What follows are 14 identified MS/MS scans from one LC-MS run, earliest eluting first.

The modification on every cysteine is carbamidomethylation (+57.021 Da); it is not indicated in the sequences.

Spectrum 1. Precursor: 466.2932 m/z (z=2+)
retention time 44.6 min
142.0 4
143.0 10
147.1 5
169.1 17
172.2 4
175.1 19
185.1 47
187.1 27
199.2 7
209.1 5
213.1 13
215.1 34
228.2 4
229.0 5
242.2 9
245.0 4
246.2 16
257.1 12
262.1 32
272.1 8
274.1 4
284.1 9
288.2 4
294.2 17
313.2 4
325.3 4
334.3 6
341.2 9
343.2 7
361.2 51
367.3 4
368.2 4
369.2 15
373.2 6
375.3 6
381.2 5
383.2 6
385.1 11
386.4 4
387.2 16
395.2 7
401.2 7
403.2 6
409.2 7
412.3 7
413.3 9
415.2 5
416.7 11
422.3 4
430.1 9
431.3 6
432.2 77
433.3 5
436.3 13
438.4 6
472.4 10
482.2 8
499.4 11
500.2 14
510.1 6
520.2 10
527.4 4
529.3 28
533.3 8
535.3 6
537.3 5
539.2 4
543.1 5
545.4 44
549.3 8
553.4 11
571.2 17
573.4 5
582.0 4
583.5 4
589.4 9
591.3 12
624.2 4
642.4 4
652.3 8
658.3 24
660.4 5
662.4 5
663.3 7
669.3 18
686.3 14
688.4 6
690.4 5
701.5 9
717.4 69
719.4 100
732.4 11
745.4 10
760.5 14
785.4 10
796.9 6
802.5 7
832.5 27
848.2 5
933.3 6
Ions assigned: y1+ +K 147.1, y2+ +V 246.2, y3+ +P 343.2, y4+ +R 499.4, y5+ +Y 662.4, y6+ +G 719.4, y7+ +L 832.5, b2+ +VL 213.1, b5+ +GYR 589.4, b6+ +P 686.3, b7+ +V 785.4, y2-H2O+ 228.2, y3-H2O+ 325.3, y4-NH3+ 482.2, b4-H2O+ 415.2, b5-H2O+ 571.2, b6-NH3+ 669.3, a2+ 185.1, a3+ 242.2
Shortlist: {"VLGYRPVK": "confident"}
Precursor mass error: +7.2 ppm; Share of listed intensity explained: 26%; Observed mass: 930.572 Da

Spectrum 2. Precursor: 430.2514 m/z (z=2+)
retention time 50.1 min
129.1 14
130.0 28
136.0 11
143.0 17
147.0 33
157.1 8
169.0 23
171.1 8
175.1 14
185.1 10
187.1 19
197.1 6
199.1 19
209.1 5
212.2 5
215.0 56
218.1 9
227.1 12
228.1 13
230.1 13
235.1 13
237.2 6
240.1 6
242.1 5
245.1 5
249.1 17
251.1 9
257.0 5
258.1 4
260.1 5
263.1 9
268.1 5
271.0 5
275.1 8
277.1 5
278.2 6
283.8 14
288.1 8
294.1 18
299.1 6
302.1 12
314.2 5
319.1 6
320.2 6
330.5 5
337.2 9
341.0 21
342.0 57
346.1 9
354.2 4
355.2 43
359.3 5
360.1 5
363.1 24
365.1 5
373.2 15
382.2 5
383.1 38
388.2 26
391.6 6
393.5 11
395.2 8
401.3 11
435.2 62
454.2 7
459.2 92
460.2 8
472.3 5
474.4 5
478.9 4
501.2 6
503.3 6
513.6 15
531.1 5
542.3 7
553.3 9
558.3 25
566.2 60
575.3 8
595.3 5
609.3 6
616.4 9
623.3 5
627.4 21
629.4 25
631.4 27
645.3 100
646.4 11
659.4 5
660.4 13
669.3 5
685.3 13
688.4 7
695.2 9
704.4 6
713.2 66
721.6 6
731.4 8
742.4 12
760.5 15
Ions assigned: y1+ +K 147.0, y2+ +A 218.1, y4+ +GL 388.2, y5+ +A 459.2, y5++ 230.1, y6+ +V 558.3, y7+ +S 645.3, y8+ +D 760.5, b2+ +VD 215.0, b3+ +S 302.1, b5+ +VA 472.3, b8+ +GLA 713.2, y1-H2O+ 129.1, y1-NH3+ 130.0, b2-H2O+ 197.1, b4-H2O+ 383.1, b5-H2O+ 454.2, a2+ 187.1, a6+ 501.2, y5+ isotope 460.2, y7+ isotope 646.4
Shortlist: {"VDSVAGLAK": "confident"}
Precursor mass error: +8.3 ppm; Share of listed intensity explained: 39%; Observed mass: 858.488 Da

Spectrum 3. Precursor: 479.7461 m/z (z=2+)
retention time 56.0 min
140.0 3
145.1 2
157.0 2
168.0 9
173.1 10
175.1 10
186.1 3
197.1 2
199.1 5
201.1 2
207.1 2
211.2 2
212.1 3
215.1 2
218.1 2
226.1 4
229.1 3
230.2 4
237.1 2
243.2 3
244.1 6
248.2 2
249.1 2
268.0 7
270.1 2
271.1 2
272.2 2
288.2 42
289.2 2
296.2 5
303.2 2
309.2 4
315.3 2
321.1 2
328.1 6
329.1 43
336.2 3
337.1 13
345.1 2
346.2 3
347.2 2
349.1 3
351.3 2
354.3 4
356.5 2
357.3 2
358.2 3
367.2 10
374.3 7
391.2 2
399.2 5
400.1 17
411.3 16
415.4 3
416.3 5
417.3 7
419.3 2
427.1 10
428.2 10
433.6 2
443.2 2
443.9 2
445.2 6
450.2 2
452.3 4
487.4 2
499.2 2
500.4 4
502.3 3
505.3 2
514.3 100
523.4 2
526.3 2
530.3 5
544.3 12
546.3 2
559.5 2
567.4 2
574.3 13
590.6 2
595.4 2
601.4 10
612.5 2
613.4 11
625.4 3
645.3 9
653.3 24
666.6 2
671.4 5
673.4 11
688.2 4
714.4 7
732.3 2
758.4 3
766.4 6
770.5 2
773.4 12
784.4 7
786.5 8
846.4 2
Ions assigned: y1+ +R 175.1, y2+ +L 288.2, y3+ +E 417.3, y4+ +P 514.3, y5+ +V 613.4, y6+ +C 773.4, b2+ +QG 186.1, b3+ +C 346.2, b4+ +V 445.2, b6+ +PE 671.4, b7+ +L 784.4, y3-NH3+ 400.1, b2-H2O+ 168.0, b3-H2O+ 328.1, b3-NH3+ 329.1, b4-H2O+ 427.1, b4-NH3+ 428.2, b6-H2O+ 653.3, b7-H2O+ 766.4
Shortlist: {"QGCVPELR": "confident"}
Precursor mass error: +7.8 ppm; Share of listed intensity explained: 51%; Taxon: Leishmania donovani; Observed mass: 957.478 Da

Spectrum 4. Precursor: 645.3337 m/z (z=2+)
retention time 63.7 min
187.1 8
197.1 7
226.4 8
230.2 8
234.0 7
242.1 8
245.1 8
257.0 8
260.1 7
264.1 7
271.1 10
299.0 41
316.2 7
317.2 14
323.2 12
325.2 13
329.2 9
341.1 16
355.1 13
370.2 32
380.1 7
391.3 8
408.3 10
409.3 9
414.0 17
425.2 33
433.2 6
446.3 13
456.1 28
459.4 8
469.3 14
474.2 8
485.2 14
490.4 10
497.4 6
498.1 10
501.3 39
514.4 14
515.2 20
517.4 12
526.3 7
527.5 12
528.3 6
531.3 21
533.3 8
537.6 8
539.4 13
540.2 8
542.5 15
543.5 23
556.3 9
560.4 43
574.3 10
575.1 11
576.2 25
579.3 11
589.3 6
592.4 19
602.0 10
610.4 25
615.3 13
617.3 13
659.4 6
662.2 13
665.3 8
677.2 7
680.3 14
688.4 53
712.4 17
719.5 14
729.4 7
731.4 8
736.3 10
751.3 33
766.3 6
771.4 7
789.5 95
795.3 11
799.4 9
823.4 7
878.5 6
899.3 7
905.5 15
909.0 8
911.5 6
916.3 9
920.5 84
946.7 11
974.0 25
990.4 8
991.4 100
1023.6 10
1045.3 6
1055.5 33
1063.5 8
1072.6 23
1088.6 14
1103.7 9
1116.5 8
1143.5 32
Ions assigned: y3+ +VAK 317.2, y4+ +E 446.3, y5+ +N 560.4, y6+ +Q 688.4, y7+ +T 789.5, y8+ +M 920.5, y9+ +A 991.4, b4+ 370.2, b5+ +M 501.3, b10+ 1072.6, b11+ +A 1143.5, y7-H2O+ 771.4, b7-H2O+ 712.4, b10-NH3+ 1055.5, a3+ 271.1
Shortlist: {"GIQAMTQNEVAK": "confident"}
Precursor mass error: +6.4 ppm; Share of listed intensity explained: 37%; Observed mass: 1288.653 Da

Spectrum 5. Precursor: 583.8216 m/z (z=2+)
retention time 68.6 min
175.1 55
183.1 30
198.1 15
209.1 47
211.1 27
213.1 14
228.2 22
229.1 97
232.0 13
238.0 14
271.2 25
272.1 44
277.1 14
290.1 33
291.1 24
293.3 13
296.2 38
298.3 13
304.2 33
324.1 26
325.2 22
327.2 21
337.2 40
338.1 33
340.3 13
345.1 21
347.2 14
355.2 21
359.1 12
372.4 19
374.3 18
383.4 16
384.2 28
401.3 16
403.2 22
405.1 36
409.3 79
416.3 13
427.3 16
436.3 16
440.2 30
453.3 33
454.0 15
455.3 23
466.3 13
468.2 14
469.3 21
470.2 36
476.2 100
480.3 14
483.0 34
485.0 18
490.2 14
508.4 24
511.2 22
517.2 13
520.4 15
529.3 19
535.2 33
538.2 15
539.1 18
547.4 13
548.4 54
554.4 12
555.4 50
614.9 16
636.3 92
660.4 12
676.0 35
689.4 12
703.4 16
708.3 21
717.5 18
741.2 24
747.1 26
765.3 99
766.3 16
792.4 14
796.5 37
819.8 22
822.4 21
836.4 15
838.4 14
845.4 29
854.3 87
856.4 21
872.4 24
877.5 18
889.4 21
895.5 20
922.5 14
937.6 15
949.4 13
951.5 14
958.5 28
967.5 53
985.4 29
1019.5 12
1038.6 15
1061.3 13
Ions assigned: y1+ +R 175.1, y3+ +GL 345.1, y5+ +SD 547.4, y6+ +L 660.4, y7+ +G 717.5, y8+ +Q 845.4, y9+ +L 958.5, b2+ +HA 209.1, b8+ 822.4, y2-NH3+ 271.2, y3-H2O+ 327.2, b3-H2O+ 304.2, b5-NH3+ 490.2, b7-H2O+ 689.4
Shortlist: {"HALQGLSDGLR": "fairly confident"}
Precursor mass error: +7.1 ppm; Share of listed intensity explained: 13%; Observed mass: 1165.629 Da

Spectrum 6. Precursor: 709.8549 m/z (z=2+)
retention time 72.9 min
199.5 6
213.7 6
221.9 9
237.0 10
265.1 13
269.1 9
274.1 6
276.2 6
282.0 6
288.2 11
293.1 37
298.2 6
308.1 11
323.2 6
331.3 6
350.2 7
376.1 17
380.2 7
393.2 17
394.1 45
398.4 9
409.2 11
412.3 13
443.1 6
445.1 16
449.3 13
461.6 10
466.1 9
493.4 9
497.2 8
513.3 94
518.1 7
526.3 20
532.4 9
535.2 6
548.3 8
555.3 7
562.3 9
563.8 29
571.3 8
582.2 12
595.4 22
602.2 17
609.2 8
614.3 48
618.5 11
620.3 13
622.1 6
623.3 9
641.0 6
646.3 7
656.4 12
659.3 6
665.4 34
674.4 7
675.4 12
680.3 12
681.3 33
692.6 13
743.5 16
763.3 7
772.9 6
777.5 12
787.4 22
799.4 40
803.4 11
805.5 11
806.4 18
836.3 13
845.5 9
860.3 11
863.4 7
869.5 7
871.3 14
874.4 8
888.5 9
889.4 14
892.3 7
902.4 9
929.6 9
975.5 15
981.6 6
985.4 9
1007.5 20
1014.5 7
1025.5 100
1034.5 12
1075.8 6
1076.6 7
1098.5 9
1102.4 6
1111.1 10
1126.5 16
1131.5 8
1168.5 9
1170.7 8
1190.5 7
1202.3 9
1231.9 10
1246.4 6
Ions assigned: y2+ +LR 288.2, y5+ +PGA 513.3, y6+ +T 614.3, y8+ +GQ 799.4, y10+ +PE 1025.5, y11+ +T 1126.5, y11++ 563.8, b2+ +YE 293.1, b3+ +T 394.1, b5+ +PE 620.3, b11+ 1131.5, y10-H2O+ 1007.5, b3-H2O+ 376.1, b5-H2O+ 602.2, b6-H2O+ 659.3, b7-H2O+ 787.4, b8-NH3+ 889.4, b9-H2O+ 985.4, a2+ 265.1
Shortlist: {"YETPEGQTPGALR": "confident"}
Precursor mass error: +8.1 ppm; Share of listed intensity explained: 41%; Observed mass: 1417.695 Da

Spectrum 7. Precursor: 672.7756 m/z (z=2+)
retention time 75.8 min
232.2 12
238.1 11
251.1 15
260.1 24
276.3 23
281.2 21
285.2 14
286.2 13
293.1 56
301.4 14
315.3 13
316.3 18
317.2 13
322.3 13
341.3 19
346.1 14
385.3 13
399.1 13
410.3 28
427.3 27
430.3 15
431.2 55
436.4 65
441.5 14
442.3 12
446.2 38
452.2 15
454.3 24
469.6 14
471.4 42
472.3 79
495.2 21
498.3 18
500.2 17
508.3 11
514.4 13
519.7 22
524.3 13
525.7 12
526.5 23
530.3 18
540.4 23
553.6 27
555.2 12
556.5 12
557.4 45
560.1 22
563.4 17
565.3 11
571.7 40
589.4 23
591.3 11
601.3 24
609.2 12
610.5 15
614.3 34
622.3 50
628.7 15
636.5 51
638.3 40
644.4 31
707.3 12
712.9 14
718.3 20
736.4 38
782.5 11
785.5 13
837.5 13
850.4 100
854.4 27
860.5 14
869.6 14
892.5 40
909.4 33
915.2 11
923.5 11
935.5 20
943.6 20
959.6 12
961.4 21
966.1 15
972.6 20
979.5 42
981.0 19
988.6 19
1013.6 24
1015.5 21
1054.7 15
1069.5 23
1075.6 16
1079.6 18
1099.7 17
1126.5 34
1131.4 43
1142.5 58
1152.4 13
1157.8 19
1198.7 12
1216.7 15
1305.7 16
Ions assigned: y2+ +EK 276.3, y3+ +C 436.4, y4+ +W 622.3, y5+ +N 736.4, y6+ +N 850.4, y7+ +E 979.5, y8+ +Y 1142.5, y8++ 571.7, b4+ 495.2, b5+ +N 609.2, b7+ +NW 909.4, b8+ +C 1069.5, y7-H2O+ 961.4, b5-H2O+ 591.3
Shortlist: {"AMYENNWCEK": "confident"}
Precursor mass error: +6.8 ppm; Share of listed intensity explained: 23%; Observed mass: 1343.537 Da

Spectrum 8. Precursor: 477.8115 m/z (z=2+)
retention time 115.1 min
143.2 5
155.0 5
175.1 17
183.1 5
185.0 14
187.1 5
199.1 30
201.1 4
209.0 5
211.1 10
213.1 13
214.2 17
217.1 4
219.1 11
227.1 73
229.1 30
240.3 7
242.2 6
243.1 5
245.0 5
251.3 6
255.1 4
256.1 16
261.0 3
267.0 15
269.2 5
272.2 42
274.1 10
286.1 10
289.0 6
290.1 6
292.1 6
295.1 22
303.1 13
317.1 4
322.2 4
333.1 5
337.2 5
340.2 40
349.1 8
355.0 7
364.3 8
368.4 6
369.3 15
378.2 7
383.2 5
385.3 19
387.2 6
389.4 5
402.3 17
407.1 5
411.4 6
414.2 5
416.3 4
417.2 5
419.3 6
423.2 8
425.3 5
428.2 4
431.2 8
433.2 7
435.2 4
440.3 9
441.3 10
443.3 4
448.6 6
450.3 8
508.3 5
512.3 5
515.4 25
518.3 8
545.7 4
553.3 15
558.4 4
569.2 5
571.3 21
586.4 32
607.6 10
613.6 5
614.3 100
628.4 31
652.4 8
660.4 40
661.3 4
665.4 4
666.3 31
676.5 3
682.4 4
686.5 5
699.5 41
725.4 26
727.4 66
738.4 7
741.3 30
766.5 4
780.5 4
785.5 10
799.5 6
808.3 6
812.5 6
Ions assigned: y1+ +R 175.1, y2+ +Q 303.1, y3+ +V 402.3, y4+ +L 515.4, y5+ +A 586.4, y6+ +L 699.5, y7+ +I 812.5, b2+ +AA 143.2, b3+ +I 256.1, b4+ +L 369.3, b5+ +A 440.3, b6+ +L 553.3, b7+ +V 652.4, b8+ +Q 780.5, y3-NH3+ 385.3, y6-NH3+ 682.4
Shortlist: {"AAILALVQR": "confident"}
Precursor mass error: +6.5 ppm; Share of listed intensity explained: 19%; Observed mass: 953.608 Da

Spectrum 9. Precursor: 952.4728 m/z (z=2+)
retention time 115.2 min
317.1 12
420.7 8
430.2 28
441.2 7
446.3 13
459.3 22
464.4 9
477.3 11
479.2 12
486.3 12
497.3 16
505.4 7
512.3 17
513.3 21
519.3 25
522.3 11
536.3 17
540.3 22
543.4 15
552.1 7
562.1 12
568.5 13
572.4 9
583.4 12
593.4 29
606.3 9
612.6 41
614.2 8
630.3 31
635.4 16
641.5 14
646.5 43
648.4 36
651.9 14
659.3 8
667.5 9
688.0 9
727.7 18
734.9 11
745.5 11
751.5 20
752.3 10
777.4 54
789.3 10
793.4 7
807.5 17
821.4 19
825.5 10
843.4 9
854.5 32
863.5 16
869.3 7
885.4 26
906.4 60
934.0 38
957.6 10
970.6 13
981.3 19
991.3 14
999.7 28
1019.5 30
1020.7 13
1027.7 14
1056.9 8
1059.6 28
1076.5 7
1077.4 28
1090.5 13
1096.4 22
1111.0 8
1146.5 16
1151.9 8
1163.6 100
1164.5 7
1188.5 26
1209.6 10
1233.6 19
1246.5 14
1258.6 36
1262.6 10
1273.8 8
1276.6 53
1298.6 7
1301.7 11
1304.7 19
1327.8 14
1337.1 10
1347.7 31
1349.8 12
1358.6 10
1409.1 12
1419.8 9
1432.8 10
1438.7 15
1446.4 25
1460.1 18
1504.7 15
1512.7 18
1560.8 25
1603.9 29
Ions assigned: y3+ +AAR 317.1, y6+ +SQN 646.5, y7+ +M 777.4, y8+ +E 906.4, y9+ +L 1019.5, y10+ +G 1076.5, y11+ +S 1163.6, y12+ +I 1276.6, y13+ +A 1347.7, y16+ +GGV 1560.8, b11+ 885.4, b14+ +LEM 1258.6, y11-NH3+ 1146.5, b6-NH3+ 441.2, b7-NH3+ 540.3, a6+ 430.2, y11+ isotope 1164.5
Shortlist: {"ASNAGGVAISGLEMSQNAAR": "confident"}
Precursor mass error: +4.9 ppm; Share of listed intensity explained: 31%; Observed mass: 1902.931 Da

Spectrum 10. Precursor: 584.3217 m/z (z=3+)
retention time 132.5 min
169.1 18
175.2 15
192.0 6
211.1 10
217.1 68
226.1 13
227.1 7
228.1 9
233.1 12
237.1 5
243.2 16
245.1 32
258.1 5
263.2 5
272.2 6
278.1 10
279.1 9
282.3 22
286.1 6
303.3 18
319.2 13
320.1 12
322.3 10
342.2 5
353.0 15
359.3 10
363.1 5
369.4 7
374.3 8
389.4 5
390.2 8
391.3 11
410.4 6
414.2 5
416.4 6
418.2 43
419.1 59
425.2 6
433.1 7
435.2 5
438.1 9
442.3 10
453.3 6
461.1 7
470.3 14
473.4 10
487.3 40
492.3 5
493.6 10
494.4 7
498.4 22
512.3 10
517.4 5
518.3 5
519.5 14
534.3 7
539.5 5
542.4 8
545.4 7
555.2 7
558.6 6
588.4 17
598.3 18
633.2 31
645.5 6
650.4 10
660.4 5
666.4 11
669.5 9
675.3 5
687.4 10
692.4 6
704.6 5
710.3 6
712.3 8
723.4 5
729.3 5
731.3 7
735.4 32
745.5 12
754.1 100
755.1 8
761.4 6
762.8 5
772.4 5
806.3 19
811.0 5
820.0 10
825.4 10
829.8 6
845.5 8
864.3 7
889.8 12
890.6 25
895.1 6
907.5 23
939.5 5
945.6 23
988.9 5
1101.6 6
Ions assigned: y1+ +R 175.2, y3+ +LA 359.3, y5+ +TQ 588.4, y6+ +F 735.4, y8+ +PI 945.6, y8++ 473.4, y9+ +R 1101.6, y12++ +NQY 754.1, b2+ +IM 245.1, b5+ +NQY 650.4, b6+ +R 806.3, a2+ 217.1, y2-H2O+ or b2-NH3+ 228.1, b4-NH3+ or y4-NH3+ 470.3, y4+ or b4+ 487.3, y10++ or b10++ 633.2
Shortlist: {"IMNQYRPIFTQLAR": "confident"}
Precursor mass error: +4.8 ppm; Share of listed intensity explained: 35%; Taxon: Leishmania donovani; Observed mass: 1749.943 Da

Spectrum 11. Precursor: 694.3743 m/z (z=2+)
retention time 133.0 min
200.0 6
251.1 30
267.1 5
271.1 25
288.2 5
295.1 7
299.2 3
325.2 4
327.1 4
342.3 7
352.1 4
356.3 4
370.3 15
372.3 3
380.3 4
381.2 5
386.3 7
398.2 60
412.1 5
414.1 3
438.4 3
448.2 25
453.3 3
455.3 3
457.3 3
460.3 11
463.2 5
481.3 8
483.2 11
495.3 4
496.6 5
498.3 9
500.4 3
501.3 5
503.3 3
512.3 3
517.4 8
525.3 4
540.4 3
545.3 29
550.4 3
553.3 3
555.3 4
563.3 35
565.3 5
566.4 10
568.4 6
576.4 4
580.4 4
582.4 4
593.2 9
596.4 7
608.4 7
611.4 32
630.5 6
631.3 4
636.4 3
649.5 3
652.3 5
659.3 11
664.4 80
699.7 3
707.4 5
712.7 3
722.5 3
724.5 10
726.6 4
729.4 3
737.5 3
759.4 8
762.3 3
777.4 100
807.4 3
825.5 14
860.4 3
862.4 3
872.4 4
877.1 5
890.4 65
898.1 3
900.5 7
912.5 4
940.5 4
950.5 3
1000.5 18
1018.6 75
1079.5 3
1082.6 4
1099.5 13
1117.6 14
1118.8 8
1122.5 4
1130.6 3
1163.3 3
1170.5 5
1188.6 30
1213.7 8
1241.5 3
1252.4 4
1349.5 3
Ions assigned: y2+ +LR 288.2, y3+ +C 448.2, y4+ +D 563.3, y5+ +T 664.4, y6+ +L 777.4, y7+ +I 890.4, y8+ +Q 1018.6, y9+ +V 1117.6, y10+ +A 1188.6, y11++ +Q 659.3, b3+ +AQA 271.1, b4+ +V 370.3, b5+ +Q 498.3, b6+ +I 611.4, b7+ +L 724.5, b8+ +T 825.5, b9+ +D 940.5, b11+ +CL 1213.7, y4-H2O+ 545.3, y6-H2O+ 759.4, y7-H2O+ 872.4, y8-H2O+ 1000.5, y10-H2O+ 1170.5, b5-NH3+ 481.3, b6-H2O+ 593.2, b7-NH3+ 707.4, b8-H2O+ 807.4, b10-H2O+ 1082.6, a4+ 342.3, a9+ 912.5, y9+ isotope 1118.8
Shortlist: {"AQAVQILTDCLR": "confident"}
Precursor mass error: +3.7 ppm; Share of listed intensity explained: 63%; Observed mass: 1386.734 Da

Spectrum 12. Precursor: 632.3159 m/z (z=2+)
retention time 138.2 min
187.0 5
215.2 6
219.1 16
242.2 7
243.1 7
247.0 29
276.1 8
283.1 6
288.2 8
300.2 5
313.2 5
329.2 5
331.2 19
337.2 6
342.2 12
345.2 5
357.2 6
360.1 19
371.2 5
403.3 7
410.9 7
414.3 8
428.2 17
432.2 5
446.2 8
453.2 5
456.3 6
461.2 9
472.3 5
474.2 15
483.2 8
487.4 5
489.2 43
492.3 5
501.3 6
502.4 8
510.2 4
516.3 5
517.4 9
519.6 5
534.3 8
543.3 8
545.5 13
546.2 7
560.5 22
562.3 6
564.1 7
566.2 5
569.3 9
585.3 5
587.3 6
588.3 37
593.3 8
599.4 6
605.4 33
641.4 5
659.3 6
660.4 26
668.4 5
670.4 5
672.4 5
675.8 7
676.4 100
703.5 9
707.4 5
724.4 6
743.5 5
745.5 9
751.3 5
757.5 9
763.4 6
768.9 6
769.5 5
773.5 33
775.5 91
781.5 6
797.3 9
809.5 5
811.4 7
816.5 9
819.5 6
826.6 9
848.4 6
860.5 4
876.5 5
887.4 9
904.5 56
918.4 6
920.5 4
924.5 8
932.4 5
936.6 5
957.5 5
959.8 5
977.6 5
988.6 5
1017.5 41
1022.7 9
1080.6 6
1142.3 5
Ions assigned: y2+ +EK 276.1, y5+ +DTL 605.4, y6+ +A 676.4, y7+ +V 775.5, y8+ +E 904.5, y9+ +L 1017.5, b2+ +DM 247.0, b3+ +L 360.1, b4+ +E 489.2, b5+ +V 588.3, b9+ 988.6, y3-H2O+ 371.2, y5-H2O+ 587.3, y7-H2O+ 757.5, y8-NH3+ 887.4, b3-H2O+ 342.2, b6-H2O+ 641.4, a2+ 219.1, a4+ 461.2
Shortlist: {"DMLEVADTLEK": "confident"}
Precursor mass error: +8.6 ppm; Share of listed intensity explained: 47%; Observed mass: 1262.617 Da

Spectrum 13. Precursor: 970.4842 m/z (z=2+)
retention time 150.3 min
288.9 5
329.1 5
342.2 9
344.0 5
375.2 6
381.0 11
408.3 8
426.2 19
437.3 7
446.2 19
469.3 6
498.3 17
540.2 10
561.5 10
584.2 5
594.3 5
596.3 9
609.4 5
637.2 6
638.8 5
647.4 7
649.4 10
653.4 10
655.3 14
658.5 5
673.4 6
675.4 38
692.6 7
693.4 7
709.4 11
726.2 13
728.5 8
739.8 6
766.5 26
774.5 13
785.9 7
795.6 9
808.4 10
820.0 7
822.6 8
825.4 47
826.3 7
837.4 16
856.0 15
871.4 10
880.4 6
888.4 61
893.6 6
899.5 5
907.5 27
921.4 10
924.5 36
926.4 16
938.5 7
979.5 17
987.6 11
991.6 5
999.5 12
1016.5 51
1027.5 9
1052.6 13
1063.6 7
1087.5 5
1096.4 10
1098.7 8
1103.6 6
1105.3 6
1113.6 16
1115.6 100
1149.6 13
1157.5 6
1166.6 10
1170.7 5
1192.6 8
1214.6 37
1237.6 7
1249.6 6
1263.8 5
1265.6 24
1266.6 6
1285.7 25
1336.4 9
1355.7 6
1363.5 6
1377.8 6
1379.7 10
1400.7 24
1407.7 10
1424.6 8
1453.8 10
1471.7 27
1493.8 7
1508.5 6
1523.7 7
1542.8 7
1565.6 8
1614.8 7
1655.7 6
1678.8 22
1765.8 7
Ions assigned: y3+ +LSR 375.2, y4+ +A 446.2, y5+ +D 561.5, y6+ +N 675.4, y7+ +V 774.5, y8+ +N 888.4, y9+ +Q 1016.5, y10+ +V 1115.6, y11+ +V 1214.6, y12+ +A 1285.7, y13+ +D 1400.7, y14+ +A 1471.7, y15+ +A 1542.8, y17++ +PA 856.0, b5+ 469.3, b6+ +A 540.2, b7+ +D 655.3, b8+ +A 726.2, b9+ +V 825.4, b10+ +V 924.5, b11+ +Q 1052.6, b12+ +N 1166.6, b13+ +V 1265.6, b14+ +N 1379.7, b17+ +DAL 1678.8, b18+ +S 1765.8, y8-NH3+ 871.4, y9-NH3+ 999.5, y14-H2O+ 1453.8, b4-NH3+ 381.0, b7-H2O+ 637.2, b8-NH3+ 709.4, b9-NH3+ 808.4, b9+ isotope 826.3, b13+ isotope 1266.6
Shortlist: {"NDPAAADAVVQNVNDALSR": "confident"}
Precursor mass error: +7.4 ppm; Share of listed intensity explained: 57%; Observed mass: 1938.954 Da

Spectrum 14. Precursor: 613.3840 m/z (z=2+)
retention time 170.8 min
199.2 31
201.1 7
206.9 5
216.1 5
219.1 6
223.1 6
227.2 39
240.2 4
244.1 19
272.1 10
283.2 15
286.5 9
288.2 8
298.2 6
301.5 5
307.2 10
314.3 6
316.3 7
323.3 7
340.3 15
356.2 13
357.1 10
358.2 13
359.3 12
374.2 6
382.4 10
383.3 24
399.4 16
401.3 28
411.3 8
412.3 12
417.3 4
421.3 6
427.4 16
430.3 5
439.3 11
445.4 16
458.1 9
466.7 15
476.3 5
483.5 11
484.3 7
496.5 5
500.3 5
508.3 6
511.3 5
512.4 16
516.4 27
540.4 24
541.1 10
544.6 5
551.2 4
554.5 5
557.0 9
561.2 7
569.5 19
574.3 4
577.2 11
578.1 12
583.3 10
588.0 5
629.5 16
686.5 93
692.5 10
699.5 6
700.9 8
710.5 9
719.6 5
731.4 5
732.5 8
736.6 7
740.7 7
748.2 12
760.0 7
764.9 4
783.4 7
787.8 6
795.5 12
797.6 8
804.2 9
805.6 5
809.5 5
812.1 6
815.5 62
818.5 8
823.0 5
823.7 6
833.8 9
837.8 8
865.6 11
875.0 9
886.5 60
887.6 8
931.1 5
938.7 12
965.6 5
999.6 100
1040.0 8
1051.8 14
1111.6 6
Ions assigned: y2+ +LR 288.2, y3+ +L 401.3, y4+ +D 516.4, y5+ +L 629.5, y6+ +G 686.5, y7+ +E 815.5, y8+ +A 886.5, y9+ +L 999.6, y10++ +L 557.0, b2+ +LL 227.2, b3+ +L 340.3, b4+ +A 411.3, b5+ +E 540.4, b7+ +GL 710.5, b9+ +DL 938.7, b10+ +L 1051.8, b7-H2O+ 692.5, a2+ 199.2, a5+ 512.4, a6+ 569.5, y3-H2O+ or a4+ 383.3, y8+ isotope 887.6
Shortlist: {"LLLAEGLDLLR": "confident"}
Precursor mass error: +7.6 ppm; Share of listed intensity explained: 50%; Observed mass: 1224.753 Da

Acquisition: Sample species: Leishmania donovani. Deep proteome profiling of Leishmania donovani HU3 promastigotes used for proteogenomic re-annotation of the genome, including new protein-coding genes, N-terminal extensions and post-translational modifications. A single cultured sample was digested by different procedures (S-Trap or in-gel, trypsin or chymotrypsin) and analysed by LC-MS/MS; there are no experimental groups. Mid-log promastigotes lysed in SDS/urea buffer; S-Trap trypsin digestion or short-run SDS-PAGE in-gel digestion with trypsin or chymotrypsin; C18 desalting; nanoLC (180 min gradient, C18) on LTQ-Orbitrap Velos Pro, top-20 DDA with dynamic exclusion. Sample conditions: strain: HU3; material: promastigote cells; time: mid-logarithmic growth phase; medium: RPMI with 10% fetal bovine serum and hemin. The protease used was trypsin. Instrument: LTQ Orbitrap Velos. Fragments were measured at unit resolution, so match them within 0.5 m/z.